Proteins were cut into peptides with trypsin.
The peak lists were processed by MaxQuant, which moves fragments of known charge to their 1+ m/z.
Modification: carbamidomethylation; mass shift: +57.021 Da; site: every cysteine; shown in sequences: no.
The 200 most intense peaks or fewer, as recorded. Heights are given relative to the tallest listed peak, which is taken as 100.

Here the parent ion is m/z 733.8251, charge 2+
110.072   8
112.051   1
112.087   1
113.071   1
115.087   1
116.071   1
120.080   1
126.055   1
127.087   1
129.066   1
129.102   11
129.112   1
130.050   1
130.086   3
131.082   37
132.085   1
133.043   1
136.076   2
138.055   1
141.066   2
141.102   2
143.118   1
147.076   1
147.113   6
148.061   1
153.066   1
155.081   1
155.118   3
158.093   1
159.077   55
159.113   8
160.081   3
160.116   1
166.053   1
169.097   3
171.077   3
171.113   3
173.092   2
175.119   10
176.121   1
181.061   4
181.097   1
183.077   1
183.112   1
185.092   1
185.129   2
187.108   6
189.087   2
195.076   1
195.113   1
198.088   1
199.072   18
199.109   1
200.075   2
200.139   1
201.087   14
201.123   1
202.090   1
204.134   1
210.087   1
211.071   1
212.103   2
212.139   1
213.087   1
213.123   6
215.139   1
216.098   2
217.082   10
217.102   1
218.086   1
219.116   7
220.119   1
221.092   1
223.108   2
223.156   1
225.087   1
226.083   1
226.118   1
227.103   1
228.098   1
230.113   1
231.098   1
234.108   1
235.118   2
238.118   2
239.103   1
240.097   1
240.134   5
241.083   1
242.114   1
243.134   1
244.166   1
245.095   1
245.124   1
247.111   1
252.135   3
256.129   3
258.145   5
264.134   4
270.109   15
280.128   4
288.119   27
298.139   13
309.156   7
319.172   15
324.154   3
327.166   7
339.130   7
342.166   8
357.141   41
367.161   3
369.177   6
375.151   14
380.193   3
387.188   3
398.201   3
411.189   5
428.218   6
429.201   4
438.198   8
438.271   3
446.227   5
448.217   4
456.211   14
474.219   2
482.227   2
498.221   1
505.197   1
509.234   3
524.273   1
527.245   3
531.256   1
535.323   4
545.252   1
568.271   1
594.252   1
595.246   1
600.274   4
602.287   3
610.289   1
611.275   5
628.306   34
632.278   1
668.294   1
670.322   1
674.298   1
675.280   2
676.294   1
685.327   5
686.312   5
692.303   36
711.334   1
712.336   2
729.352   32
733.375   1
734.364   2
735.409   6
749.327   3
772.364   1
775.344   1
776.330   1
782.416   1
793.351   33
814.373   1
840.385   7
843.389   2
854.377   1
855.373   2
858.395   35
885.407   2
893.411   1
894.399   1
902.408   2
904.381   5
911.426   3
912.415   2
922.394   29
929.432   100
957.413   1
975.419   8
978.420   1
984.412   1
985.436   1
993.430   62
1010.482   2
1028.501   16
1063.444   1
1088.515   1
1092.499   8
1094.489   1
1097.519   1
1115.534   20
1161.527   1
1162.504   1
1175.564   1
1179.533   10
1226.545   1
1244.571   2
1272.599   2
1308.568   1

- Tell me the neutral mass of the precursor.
  1465.636 Da. Working: subtract the proton mass 1.00728 from the m/z, then multiply by 2.

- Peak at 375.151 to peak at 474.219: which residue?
  For a gap of 99.068, the match is valine (V), with residue mass 99.068.

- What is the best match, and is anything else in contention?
  SAESVAETPM(+15.99)EGSR (fairly high)

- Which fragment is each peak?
  112.087 imm. R-NH3, 129.112 imm. R, 131.082 a2, 132.085 a2 M+1, 141.066 b2-H2O, 143.118 VA-CO internal, 158.093 y1-NH3, 159.077 b2, 159.113 SV-CO internal, 160.081 b2 M+1, 160.116 SV-CO internal M+1, 169.097 SV-H2O internal, 171.113 VA internal, 173.092 AE-CO internal, 175.119 y1, 176.121 y1 M+1, 181.097 TP-H2O internal, 183.077 AE-H2O internal, 187.108 SV internal, 189.087 ES-CO internal, 199.072 ES-H2O internal, 199.109 TP internal, 200.075 ES-H2O internal M+1, 201.087 AE internal, 202.090 AE internal M+1, 213.087 ET-H2O internal, 217.082 ES internal, 217.102 PM(+15.99)-CO internal, 218.086 ES internal M+1, 231.098 ET internal, 240.134 SVA-H2O internal, 245.095 PM(+15.99) internal, 245.124 y2-NH3, 258.145 SVA internal, 270.109 b3-H2O, 288.119 b3, 319.172 y3, 357.141 b4-H2O, 375.151 b4, 387.188 AESV internal, 446.227 a5, 448.217 y4, 456.211 b5-H2O, 474.219 b5, 527.245 b6-H2O, 531.256 y5-CH4SO, 545.252 b6, 595.246 y5, 628.306 y6-CH4SO, 674.298 b7, 675.280 y6-NH3, 692.303 y6, 729.352 y7-CH4SO, 775.344 b8, 776.330 y7-NH3, 793.351 y7, 858.395 y8-CH4SO, 904.381 y8-H2O, 922.394 y8, 929.432 y9-CH4SO, 975.419 y9-H2O, 993.430 y9, 1028.501 y10-CH4SO, 1092.499 y10, 1115.534 y11-CH4SO, 1161.527 y11-H2O, 1162.504 y11-NH3, 1179.533 y11, 1244.571 y12-CH4SO, 1308.568 y12

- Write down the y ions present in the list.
  y1, y3, y4, y5, y6, y7, y8, y9, y10, y11 and y12.

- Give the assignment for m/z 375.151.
  The ion b4 gives the peak at m/z 375.151; it corresponds to the first 4 residues (SAES), charge 1+.

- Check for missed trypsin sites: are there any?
  Missed cleavages: none.